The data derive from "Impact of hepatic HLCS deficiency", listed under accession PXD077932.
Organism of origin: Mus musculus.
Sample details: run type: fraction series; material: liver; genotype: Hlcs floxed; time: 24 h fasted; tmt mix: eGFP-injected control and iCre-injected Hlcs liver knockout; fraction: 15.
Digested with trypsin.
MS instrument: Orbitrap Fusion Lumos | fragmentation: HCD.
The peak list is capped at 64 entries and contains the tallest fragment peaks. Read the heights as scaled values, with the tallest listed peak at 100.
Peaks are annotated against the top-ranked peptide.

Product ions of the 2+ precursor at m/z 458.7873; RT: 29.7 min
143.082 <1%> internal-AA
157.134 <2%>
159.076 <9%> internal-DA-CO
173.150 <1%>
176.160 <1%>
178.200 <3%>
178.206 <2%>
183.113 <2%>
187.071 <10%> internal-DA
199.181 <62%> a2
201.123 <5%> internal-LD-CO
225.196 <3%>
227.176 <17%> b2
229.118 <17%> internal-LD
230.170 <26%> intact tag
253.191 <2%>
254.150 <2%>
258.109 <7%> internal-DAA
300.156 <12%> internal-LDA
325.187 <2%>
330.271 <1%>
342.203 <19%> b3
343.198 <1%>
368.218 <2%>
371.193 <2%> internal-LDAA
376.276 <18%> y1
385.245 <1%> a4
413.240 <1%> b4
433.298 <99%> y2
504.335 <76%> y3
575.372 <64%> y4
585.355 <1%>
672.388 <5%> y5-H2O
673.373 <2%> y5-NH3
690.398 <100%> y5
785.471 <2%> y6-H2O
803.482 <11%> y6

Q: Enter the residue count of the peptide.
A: Number of residues: 7.

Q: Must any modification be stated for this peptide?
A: Reportable modification: yes; a TMT 6/10/11-plex tag on K7.

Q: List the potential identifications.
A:
#1 ILDAAGK[TMT6plex] - 0.99